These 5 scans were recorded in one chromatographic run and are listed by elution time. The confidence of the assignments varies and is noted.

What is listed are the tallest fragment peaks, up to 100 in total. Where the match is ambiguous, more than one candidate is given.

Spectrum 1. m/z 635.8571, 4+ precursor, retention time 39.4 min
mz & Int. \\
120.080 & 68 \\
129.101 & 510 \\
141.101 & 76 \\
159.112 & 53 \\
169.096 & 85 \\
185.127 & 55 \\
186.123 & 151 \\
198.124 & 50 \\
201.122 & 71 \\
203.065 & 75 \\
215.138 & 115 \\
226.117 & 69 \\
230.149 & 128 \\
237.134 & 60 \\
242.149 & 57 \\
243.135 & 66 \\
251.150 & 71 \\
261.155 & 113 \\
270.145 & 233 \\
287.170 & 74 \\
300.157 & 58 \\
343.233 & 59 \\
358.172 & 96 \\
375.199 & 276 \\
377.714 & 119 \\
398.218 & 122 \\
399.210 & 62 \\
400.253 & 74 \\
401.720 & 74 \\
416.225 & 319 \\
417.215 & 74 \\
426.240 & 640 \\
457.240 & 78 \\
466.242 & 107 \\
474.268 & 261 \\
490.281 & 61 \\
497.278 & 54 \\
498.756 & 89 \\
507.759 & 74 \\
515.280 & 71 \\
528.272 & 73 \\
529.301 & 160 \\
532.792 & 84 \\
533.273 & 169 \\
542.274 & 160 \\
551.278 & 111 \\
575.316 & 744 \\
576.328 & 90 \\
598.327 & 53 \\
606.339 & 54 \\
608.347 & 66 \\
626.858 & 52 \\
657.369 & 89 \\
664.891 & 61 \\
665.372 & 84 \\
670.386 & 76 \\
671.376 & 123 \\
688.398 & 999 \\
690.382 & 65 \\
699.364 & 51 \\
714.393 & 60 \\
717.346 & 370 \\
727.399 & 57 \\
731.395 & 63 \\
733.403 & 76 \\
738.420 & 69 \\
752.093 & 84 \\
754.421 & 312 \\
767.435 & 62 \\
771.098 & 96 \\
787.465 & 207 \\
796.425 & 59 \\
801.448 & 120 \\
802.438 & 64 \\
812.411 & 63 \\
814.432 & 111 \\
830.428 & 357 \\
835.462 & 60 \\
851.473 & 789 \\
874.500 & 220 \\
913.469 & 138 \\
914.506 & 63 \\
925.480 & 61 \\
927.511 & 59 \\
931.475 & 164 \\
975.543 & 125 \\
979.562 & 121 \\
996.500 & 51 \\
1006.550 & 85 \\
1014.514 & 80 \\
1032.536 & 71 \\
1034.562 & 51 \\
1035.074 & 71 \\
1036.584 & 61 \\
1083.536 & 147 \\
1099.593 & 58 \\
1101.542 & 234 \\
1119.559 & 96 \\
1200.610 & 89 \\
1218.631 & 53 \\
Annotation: none made
Likeliest peptide: not identified

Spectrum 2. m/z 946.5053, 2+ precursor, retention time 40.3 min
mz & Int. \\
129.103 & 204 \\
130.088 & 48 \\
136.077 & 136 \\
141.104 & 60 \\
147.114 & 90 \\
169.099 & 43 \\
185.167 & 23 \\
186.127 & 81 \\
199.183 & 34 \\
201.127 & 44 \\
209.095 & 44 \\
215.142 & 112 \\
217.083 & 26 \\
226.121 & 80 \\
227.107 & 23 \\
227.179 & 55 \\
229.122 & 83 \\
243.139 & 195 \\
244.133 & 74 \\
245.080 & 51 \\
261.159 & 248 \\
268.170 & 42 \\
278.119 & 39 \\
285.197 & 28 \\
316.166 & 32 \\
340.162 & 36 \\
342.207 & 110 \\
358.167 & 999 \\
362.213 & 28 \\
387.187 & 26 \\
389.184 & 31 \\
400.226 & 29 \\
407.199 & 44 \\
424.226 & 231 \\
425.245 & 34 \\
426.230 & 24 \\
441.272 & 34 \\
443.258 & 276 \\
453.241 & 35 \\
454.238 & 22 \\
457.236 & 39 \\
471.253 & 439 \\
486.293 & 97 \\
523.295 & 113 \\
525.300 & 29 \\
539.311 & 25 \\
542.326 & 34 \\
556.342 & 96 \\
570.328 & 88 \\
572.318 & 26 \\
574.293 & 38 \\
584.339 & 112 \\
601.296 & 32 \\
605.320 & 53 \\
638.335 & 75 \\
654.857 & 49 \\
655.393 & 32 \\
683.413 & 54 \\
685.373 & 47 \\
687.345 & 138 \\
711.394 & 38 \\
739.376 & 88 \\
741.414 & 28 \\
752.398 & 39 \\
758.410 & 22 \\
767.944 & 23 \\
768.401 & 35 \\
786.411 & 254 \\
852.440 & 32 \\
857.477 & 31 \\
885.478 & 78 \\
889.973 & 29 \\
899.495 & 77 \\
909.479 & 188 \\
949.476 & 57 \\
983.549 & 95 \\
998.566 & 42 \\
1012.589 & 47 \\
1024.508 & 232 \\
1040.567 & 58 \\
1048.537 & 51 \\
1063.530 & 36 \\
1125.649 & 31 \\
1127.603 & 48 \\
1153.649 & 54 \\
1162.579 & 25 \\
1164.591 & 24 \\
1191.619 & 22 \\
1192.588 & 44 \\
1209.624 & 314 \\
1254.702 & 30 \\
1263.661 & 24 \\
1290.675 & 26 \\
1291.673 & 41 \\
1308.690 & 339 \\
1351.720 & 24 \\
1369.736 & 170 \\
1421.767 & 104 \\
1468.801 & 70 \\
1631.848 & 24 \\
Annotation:
| m/z | ion |
|---|---|
| 147.114 | y1 +K |
| 261.159 | y2 +N |
| 424.226 | y3 +Y |
| 523.295 | y4 +V |
| 638.335 | y5 +D |
| 739.376 | y6 +T |
| 852.440 | y7 +L |
| 909.479 | y8 +G |
| 1024.508 | y9 +D |
| 1209.624 | y10 +K(cam) |
| 605.320 | y10++ |
| 1308.690 | y11 +V |
| 654.857 | y11++ |
| 1421.767 | y12 +I |
| 711.394 | y12++ |
| 767.944 | y13++ +L |
| 889.973 | y15++ +ED |
| 243.139 | b2 +LE |
| 358.167 | b3 +D |
| 471.253 | b4 +L |
| 584.339 | b5 +I |
| 683.413 | b6 +V |
| 983.549 | b8 +K(cam)D |
| 1040.567 | b9 +G |
| 1153.649 | b10 +L |
| 1254.702 | b11 +T |
| 1369.736 | b12 +D |
| 685.373 | b12++ |
| 1468.801 | b13 +V |
| 1631.848 | b14 +Y |
| 129.103 | y1-H2O |
| 130.088 | y1-NH3 |
| 244.133 | y2-NH3 |
| 407.199 | y3-NH3 |
| 1191.619 | y10-H2O |
| 1192.588 | y10-NH3 |
| 1290.675 | y11-H2O |
| 1291.673 | y11-NH3 |
| 453.241 | b4-H2O |
| 1351.720 | b12-H2O |
| 215.142 | a2 |
| 443.258 | a4 |
| 556.342 | a5 |
| 199.183 | internal LI-CO |
| 201.127 | internal DL-CO |
| 217.083 | internal TD |
| 227.179 | internal LI |
| 229.122 | internal DL |
| 245.080 | internal ED |
| 278.119 | internal YN |
| 285.197 | internal VK(cam) |
| 342.207 | internal DLI |
| 400.226 | internal VK(cam)D |
| 136.077 | immonium Y |
Likeliest peptide: LEDLIVK(cam)DGLTDVYNK
Confidence: 90%
Chemical formula: C84H138N20O29
Calculated mass: 1890.9939 Da
Mass error: +1.2 ppm
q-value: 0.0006
From protein: Acetyl-CoA acetyltransferase, mitochondrial (Acat1, Q8QZT1)
Residues: 172-187
Organism: Mus musculus
Stretches of unproven order: none

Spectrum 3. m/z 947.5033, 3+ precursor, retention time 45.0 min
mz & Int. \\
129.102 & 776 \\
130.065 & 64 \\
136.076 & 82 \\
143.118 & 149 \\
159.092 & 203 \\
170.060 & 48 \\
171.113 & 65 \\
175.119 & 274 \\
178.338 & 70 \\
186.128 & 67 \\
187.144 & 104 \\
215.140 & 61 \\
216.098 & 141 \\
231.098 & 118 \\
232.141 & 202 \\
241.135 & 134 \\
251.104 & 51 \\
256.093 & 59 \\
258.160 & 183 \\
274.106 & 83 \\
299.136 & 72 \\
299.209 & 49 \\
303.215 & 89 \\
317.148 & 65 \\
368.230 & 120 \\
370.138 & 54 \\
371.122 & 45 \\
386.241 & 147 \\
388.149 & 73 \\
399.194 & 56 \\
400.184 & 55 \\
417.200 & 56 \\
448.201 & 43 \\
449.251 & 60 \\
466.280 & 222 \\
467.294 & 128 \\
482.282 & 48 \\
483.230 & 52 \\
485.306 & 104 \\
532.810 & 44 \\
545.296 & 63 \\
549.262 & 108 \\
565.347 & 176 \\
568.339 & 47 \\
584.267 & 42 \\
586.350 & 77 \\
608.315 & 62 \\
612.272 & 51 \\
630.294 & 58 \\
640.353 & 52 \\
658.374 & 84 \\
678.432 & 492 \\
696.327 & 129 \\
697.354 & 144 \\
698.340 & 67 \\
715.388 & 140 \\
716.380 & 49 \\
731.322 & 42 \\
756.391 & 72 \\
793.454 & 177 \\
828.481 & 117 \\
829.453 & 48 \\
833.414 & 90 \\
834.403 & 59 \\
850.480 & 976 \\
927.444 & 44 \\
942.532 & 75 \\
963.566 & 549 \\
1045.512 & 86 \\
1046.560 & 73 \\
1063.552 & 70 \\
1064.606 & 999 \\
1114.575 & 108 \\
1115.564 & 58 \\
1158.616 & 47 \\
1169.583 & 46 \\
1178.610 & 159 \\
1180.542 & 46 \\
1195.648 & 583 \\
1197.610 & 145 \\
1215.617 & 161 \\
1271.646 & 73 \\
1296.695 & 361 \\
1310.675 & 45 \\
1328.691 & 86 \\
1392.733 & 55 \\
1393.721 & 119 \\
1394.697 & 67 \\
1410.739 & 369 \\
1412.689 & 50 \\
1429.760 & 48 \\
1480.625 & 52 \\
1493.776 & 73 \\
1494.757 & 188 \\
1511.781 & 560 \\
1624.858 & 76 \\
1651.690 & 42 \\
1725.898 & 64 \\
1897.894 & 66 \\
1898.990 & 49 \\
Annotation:
| m/z | ion |
|---|---|
| 175.119 | y1 +R |
| 303.215 | y2 +K |
| 466.280 | y3 +Y |
| 565.347 | y4 +V |
| 678.432 | y5 +I |
| 793.454 | y6 +D |
| 850.480 | y7 +G |
| 963.566 | y8 +L |
| 482.282 | y8++ |
| 1064.606 | y9 +T |
| 532.810 | y9++ |
| 1195.648 | y10 +M |
| 1296.695 | y11 +T |
| 1410.739 | y12 +N |
| 1511.781 | y13 +T |
| 756.391 | y13++ |
| 1624.858 | y14 +I |
| 1725.898 | y15 +T |
| 171.113 | b2 +GI |
| 299.209 | b3 +K |
| 386.241 | b4 +S |
| 485.306 | b5 +V |
| 586.350 | b6 +T |
| 715.388 | b7 +E |
| 828.481 | b8 +L |
| 942.532 | b9 +N |
| 1114.575 | b11 +GD |
| 1215.617 | b12 +T |
| 608.315 | b12++ |
| 1328.691 | b13 +I |
| 1429.760 | b14 +T |
| 449.251 | y3-NH3 |
| 1178.610 | y10-NH3 |
| 1392.733 | y12-H2O |
| 1393.721 | y12-NH3 |
| 697.354 | y12-NH3++ |
| 1493.776 | y13-H2O |
| 1494.757 | y13-NH3 |
| 1169.583 | y21-NH3++ |
| 368.230 | b4-H2O |
| 467.294 | b5-H2O |
| 568.339 | b6-H2O |
| 1197.610 | b12-H2O |
| 1310.675 | b13-H2O |
| 143.118 | a2 |
| 187.144 | internal TI-CO |
| 215.140 | internal TI |
| 216.098 | internal TN |
| 231.098 | internal TE |
| 299.136 | internal TNT-H2O |
| 317.148 | internal TNT |
| 400.184 | internal LNGD |
| 417.200 | internal SVTE |
| 136.076 | immonium Y |
Likeliest peptide: GIKSVTELNGDTITNTMTLGDIVYKR at M+1
Confidence: 99%
Chemical formula: C122H207N33O42S
Calculated mass: 2838.4797 Da
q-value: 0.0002
From protein: Fatty acid-binding protein, liver (Fabp1, P12710)
Residues: 97-122
Organism: Mus musculus
Stretches of unproven order: G1-I2, G10-D11

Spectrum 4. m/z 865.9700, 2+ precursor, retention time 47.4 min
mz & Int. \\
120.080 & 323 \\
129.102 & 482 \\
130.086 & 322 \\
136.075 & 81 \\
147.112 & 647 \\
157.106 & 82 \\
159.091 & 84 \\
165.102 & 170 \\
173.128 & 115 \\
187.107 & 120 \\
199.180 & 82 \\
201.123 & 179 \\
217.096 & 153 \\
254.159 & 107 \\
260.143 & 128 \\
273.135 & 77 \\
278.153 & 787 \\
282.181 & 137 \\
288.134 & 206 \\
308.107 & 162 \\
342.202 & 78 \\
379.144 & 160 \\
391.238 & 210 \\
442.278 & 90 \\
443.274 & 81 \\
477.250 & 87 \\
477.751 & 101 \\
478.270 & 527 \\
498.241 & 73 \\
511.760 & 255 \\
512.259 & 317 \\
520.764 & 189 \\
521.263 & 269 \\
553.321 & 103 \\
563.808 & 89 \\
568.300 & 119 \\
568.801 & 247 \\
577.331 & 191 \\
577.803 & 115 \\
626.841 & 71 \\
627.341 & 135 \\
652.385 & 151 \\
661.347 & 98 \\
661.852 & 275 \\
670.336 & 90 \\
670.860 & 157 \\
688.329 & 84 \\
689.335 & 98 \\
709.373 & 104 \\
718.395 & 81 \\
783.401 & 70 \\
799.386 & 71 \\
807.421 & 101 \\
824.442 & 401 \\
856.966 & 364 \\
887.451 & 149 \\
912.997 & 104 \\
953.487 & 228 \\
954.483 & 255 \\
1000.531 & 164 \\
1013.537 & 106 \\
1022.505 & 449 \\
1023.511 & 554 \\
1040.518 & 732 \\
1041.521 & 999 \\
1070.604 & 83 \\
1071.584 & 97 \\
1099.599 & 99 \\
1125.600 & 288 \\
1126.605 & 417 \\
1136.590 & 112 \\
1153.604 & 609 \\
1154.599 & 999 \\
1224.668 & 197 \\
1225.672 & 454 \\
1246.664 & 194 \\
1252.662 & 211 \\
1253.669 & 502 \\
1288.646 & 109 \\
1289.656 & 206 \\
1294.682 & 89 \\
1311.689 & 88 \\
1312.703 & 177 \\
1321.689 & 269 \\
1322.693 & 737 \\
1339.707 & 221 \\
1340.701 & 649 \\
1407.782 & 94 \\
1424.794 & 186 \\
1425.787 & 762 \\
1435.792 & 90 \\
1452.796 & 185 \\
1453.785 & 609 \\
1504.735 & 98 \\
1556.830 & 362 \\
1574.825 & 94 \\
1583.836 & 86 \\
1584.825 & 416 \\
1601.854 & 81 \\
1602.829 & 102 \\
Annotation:
| m/z | ion |
|---|---|
| 147.112 | y1 +K |
| 278.153 | y2 +M |
| 391.238 | y3 +L |
| 478.270 | y4 +S |
| 577.331 | y5 +V |
| 254.159 | b2 +RP |
| 553.321 | b4 +WI |
| 652.385 | b5 +V |
| 824.442 | b7 +GD |
| 953.487 | b8 +E |
| 477.250 | b8++ |
| 1040.518 | b9 +S |
| 520.764 | b9++ |
| 1153.604 | b10 +I |
| 1252.662 | b11 +V |
| 626.841 | b11++ |
| 1339.707 | b12 +S |
| 1452.796 | b13 +L |
| 1583.836 | b14 +M |
| 129.102 | y1-H2O |
| 130.086 | y1-NH3 |
| 260.143 | y2-H2O |
| 1556.830 | y14-NH3 |
| 807.421 | b7-NH3 |
| 1022.505 | b9-H2O |
| 511.760 | b9-H2O++ |
| 1136.590 | b10-NH3 |
| 568.300 | b10-H2O++ |
| 568.801 | b10-NH3++ |
| 1321.689 | b12-H2O |
| 1322.693 | b12-NH3 |
| 661.347 | b12-H2O++ |
| 661.852 | b12-NH3++ |
| 718.395 | b13-NH3++ |
| 783.401 | b14-H2O++ |
| 1125.600 | a10 |
| 1224.668 | a11 |
| 1424.794 | a13 |
| 856.966 | parent-NH3++ |
| 173.128 | internal SI-CO |
| 187.107 | internal VS |
| 201.123 | internal SI |
| 159.091 | immonium W |
| 477.751 | b8++ isotope |
| 512.259 | b9-H2O++ isotope |
| 521.263 | b9++ isotope |
| 627.341 | b11++ isotope |
| 954.483 | b8 isotope |
| 1023.511 | b9-H2O isotope |
| 1041.521 | b9 isotope |
| 1126.605 | a10 isotope |
| 1154.599 | b10 isotope |
| 1225.672 | a11 isotope |
| 1253.669 | b11 isotope |
| 1340.701 | b12 isotope |
| 1425.787 | a13 isotope |
Likeliest peptide: RPWIVGDESIVSLMK at M+1
Confidence: 99%
Chemical formula: C78H128N20O22S
Calculated mass: 1728.9233 Da
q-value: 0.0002
From protein: Kynureninase (Kynu, Q9CXF0)
Residues: 107-121
Organism: Mus musculus
Stretches of unproven order: R1-P2, W3-I4, G6-D7

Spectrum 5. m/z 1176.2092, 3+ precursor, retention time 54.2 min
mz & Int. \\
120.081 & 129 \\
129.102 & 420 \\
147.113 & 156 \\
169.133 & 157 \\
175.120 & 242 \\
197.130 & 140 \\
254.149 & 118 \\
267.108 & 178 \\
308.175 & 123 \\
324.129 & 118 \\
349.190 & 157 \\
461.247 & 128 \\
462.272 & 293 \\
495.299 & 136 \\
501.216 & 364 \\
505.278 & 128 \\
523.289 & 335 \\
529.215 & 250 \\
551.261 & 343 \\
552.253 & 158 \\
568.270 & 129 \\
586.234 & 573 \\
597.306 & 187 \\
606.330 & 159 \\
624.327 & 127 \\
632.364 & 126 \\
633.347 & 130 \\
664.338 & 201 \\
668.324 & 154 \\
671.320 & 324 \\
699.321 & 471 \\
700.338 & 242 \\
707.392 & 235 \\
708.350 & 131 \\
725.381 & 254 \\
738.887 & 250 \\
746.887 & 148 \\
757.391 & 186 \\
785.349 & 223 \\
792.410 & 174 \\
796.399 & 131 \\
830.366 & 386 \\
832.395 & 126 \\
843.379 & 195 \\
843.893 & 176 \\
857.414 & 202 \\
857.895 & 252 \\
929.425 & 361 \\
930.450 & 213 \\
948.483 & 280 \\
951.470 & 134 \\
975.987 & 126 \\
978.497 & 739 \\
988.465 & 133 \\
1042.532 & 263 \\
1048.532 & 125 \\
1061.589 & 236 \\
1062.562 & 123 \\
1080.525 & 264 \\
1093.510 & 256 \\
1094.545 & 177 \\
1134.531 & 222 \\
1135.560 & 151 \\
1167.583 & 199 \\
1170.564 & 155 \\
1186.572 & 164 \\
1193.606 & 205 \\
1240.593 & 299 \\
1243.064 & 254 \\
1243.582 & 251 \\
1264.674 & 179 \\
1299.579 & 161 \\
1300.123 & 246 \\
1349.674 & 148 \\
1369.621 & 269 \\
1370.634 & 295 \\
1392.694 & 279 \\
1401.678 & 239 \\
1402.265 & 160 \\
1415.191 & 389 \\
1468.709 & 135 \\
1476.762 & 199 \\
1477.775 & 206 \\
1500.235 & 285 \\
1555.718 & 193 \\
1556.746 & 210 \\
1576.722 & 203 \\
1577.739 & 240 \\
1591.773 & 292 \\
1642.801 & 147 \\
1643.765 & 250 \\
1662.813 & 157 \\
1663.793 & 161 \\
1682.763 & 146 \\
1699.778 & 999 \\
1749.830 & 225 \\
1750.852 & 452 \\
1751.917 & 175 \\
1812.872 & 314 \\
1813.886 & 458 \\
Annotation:
| m/z | ion |
|---|---|
| 175.120 | y1 +R |
| 462.272 | y4 +SSI |
| 632.364 | y6 +AV |
| 792.410 | y7 +C(cam) |
| 978.497 | y8 +W |
| 1093.510 | y9 +D |
| 1240.593 | y10 +F |
| 1369.621 | y11 +E |
| 1468.709 | y12 +V |
| 1555.718 | y13 +S |
| 1699.778 | y15 +GS |
| 1812.872 | y16 +I |
| 529.215 | b4 |
| 586.234 | b5 +G |
| 699.321 | b6 +I |
| 830.366 | b7 +M |
| 929.425 | b8 +V |
| 1042.532 | b9 +L |
| 1576.722 | b14 |
| 308.175 | y6-NH3++ |
| 1682.763 | y15-NH3 |
| 1134.531 | b21-H2O++ |
| 501.216 | a4 |
| 671.320 | a6 |
| 120.081 | immonium F |
| 1370.634 | y11 isotope |
| 1577.739 | b14 isotope |
| 1813.886 | y16 isotope |
Likeliest peptide: FDEHGIMVLGC(cam)GPYHIGSSVEFDWC(cam)AVSSIR at M+1
Confidence: 99%
Chemical formula: C156H229N41O47S3
Calculated mass: 3524.5952 Da
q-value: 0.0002
From protein: Carbamoyl-phosphate synthase [ammonia], mitochondrial (Cps1, Q8C196)
Residues: 971-1001
Organism: Mus musculus
Stretches of unproven order: F1-H4, G10-Y14, G17-S18, A26-V27, S28-I30

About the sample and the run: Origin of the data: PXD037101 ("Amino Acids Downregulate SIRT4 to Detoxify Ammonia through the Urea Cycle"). Source organism: Mus musculus. Sample details: material: liver; extract: carbamyl-lysine peptide immunoenrichment. Protease: trypsin. Recorded with HCD fragmentation (instrument: Orbitrap Fusion Lumos).